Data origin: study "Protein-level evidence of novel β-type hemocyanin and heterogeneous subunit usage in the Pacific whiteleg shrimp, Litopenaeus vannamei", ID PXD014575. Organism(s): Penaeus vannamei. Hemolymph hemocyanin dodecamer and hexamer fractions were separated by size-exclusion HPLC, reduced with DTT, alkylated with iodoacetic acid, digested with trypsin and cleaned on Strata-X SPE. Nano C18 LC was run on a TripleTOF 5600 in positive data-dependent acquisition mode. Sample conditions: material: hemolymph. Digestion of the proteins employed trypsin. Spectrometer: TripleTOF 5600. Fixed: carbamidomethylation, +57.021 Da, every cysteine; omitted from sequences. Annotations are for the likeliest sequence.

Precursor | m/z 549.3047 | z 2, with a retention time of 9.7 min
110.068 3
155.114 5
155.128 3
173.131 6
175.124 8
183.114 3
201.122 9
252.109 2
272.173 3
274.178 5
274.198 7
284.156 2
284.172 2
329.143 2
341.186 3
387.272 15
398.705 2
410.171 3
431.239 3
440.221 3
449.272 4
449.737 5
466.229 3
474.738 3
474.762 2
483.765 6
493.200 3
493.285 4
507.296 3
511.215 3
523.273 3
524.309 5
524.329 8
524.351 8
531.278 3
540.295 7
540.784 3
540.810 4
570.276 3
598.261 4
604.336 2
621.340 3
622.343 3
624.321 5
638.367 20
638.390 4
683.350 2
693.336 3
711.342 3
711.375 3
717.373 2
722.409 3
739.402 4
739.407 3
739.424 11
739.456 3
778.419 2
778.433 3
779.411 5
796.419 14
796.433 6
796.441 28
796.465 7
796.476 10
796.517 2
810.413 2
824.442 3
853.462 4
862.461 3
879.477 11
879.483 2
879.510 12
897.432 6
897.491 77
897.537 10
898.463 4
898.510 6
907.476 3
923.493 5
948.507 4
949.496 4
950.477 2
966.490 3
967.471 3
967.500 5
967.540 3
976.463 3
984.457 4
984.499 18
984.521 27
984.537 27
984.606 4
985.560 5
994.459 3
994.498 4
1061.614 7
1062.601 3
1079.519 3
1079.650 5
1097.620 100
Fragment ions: a2 at 173.131 | b2-18 at 183.114 | b2 at 201.122 | a3 at 274.178 | b3-18 at 284.156 | b4-18 at 341.186 | y3 at 387.272 | y9-18^2 at 483.765 | y4 at 524.329 | precursor-18^2 at 540.295 | y5-17 at 621.340 | y5 at 638.367 | a7 at 683.350 | b7-18 at 693.336 | b7 at 711.342 | y6 at 739.424 | y7-18 at 778.433 | y7-17 at 779.411 | y7 at 796.441 | y8-18 at 879.477 | y8 at 897.491 | b9 at 923.493 | y9-17 at 967.500 | y9 at 984.521
Matches:
1. LSTGTNHIVR (confidence 99%)
Modifications: none
Elemental formula: C46H80N16O15
Calculated mass: 1096.5989 Da
Mass error: -3.7 ppm
Share of listed intensity explained: 38%
Backbone bonds with an ion: 8 of 9
Protein: Hemocyanin subunit L2 (A0A059TFW7)
Position in protein: 534-543
Taxon: Penaeus vannamei
Measured neutral mass: 1096.595 Da
Residues the ladder does not order: I8-V9